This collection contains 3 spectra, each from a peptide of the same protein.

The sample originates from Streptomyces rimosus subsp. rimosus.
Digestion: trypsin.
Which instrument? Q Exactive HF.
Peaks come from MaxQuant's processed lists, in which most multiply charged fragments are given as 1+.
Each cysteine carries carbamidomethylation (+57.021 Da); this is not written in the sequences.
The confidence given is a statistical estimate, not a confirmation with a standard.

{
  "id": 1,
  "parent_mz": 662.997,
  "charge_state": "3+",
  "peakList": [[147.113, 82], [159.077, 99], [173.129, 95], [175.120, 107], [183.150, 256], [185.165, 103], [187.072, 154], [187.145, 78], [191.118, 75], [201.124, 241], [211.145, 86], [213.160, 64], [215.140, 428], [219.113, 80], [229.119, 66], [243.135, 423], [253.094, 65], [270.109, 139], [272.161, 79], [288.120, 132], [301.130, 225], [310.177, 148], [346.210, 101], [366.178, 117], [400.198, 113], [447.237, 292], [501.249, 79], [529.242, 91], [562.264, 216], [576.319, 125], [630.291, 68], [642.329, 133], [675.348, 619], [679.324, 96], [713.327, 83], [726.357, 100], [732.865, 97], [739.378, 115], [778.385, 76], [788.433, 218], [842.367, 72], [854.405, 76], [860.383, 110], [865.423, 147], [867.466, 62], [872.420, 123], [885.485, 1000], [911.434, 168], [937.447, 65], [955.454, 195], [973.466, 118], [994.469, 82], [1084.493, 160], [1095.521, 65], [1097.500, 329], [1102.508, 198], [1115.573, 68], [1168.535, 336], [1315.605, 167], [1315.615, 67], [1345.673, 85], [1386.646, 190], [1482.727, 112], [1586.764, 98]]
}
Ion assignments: 147.113: y1 | 183.150: int(PI-CO) | 201.124: int(EV-CO) | 211.145: int(PI) | 215.140: a2 | 229.119: int(EV) | 243.135: b2 | 253.094: int(DH) | 301.130: int(YH) | 310.177: y2 | 366.178: int(IDH) | 400.198: int(VYH) | 447.237: y3 | 501.249: int(VYHT) | 529.242: int(EVYH) | 562.264: y4 | 576.319: int(PIIDH) | 642.329: b5 | 675.348: y5 | 732.865: y12-H2O++ | 739.378: int(PIIDHY) | 788.433: y6 | 854.405: b7-H2O | 872.420: b7 | 885.485: y7 | 937.447: y15++ | 955.454: b8-H2O | 973.466: b8 | 1084.493: b9-H2O | 1102.508: b9 | 1115.573: y9 | 1345.673: y11 | 1482.727: y12
Possible identities:
1. LEVYHTETEPIIDHYK (firm, 99%)

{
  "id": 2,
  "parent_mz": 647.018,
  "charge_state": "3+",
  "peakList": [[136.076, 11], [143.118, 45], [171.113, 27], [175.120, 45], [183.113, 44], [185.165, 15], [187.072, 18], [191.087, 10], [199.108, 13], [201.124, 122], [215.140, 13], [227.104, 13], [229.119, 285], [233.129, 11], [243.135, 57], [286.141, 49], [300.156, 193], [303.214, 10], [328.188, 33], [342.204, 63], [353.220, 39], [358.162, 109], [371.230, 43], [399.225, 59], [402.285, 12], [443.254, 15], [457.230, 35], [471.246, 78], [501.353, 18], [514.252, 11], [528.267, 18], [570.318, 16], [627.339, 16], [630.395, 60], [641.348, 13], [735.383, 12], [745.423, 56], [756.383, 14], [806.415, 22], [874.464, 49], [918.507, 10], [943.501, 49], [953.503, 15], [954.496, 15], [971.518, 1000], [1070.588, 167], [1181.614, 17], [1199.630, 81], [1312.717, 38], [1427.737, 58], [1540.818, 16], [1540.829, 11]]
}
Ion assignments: 143.118: int(AV-CO) | 171.113: int(AV) | 175.120: y1 | 187.072: int(DA) | 199.108: int(PE-CO) | 201.124: a2 | 215.140: int(LE-CO) | 227.104: int(PE) | 229.119: b2 | 243.135: int(LE) | 286.141: int(DAV) | 300.156: b3 | 303.214: y2 | 328.188: int(VLD) | 342.204: int(LDL) | 358.162: int(DLE) | 371.230: a4 | 399.225: b4 | 402.285: y3 | 457.230: int(DLEV) | 471.246: int(LDLE) | 501.353: y4 | 627.339: b6 | 630.395: y5 | 641.348: prec-NH3+++ | 745.423: y6 | 874.464: y7 | 953.503: y8-H2O | 954.496: y8-NH3 | 971.518: y8 | 1070.588: y9 | 1181.614: y10-H2O | 1199.630: y10 | 1312.717: y11 | 1427.737: y12 | 1540.818: y13
Possible identities:
1. LDAVLDLEVPEDEVVKR (firm, 99%)

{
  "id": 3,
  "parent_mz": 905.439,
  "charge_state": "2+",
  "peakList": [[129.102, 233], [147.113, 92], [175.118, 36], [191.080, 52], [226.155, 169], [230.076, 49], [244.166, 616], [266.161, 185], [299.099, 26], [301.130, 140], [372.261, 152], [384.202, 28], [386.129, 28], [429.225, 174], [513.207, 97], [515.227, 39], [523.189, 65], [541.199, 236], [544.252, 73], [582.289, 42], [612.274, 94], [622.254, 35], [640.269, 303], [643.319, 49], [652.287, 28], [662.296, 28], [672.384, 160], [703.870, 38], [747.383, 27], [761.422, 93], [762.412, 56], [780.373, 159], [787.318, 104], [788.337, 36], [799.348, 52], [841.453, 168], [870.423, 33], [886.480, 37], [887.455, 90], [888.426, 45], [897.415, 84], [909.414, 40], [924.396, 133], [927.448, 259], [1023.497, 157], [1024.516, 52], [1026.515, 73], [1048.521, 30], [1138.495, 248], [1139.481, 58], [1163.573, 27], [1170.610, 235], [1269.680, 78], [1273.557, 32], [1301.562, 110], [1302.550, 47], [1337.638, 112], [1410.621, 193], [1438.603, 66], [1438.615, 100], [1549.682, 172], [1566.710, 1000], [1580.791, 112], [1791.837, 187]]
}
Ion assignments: 129.102: y1-H2O | 147.113: y1 | 226.155: y2-H2O | 230.076: b2 | 244.166: y2 | 266.161: int(HK) | 299.099: b3-H2O | 301.130: int(YH) | 372.261: y3 | 384.202: int(HVF) | 386.129: b4-H2O | 429.225: int(YHK) | 513.207: a5 | 515.227: int(HVDY) | 523.189: b5-H2O | 541.199: b5 | 544.252: int(DYHK) | 612.274: a6 | 622.254: b6-H2O | 640.269: b6 | 672.384: y5 | 703.870: y11++ | 747.383: y12++ | 886.480: y7 | 924.396: b8 | 1138.495: b10 | 1170.610: y9 | 1269.680: y10 | 1273.557: a11 | 1301.562: b11 | 1410.621: a12 | 1438.615: b12 | 1549.682: b13-NH3 | 1566.710: b13 | 1580.791: y13
Possible identities:
1. NDSSHVFHVDYHKPK (firm, 99%)

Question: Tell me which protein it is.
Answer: Adenylate kinase (adk, A0ABY3Z3L6).

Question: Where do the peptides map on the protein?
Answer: LDAVLDLEVPEDEVVKR (107-123), NDSSHVFHVDYHKPK (132-146), LEVYHTETEPIIDHYK (173-188).

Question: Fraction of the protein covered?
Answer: A total of 48 of 217 residues (22%).